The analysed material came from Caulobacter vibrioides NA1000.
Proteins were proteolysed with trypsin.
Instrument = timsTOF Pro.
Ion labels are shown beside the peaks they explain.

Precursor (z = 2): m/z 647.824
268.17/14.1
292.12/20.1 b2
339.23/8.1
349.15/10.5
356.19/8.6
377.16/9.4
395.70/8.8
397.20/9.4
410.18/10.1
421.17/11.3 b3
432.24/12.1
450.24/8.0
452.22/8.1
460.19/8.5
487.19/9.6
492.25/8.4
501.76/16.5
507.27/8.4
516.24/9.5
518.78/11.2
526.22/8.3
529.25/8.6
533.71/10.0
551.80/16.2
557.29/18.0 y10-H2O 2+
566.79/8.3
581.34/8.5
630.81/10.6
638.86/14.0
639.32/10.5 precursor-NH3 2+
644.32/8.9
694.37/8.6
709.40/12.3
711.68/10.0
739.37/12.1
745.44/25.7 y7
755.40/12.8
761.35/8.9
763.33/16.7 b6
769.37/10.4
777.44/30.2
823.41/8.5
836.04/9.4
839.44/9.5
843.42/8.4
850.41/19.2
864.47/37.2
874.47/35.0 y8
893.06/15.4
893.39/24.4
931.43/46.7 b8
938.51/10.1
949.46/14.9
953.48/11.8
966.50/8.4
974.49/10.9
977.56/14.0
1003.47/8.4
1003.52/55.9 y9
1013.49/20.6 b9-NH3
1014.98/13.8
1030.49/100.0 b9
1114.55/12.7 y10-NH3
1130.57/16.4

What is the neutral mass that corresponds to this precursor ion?
The value is 1293.633 Da, the product of (m/z − 1.00728) and 2.

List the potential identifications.
YQEEGRPAVVF (99%)

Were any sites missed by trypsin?
No.

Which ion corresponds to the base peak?
The peak at m/z 1030.49 is b9: the first 9 residues (YQEEGRPAV), charge 1+.

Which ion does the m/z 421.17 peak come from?
The peak at m/z 421.17 is the ion b3, which here means the first 3 residues (YQE), charge 1+.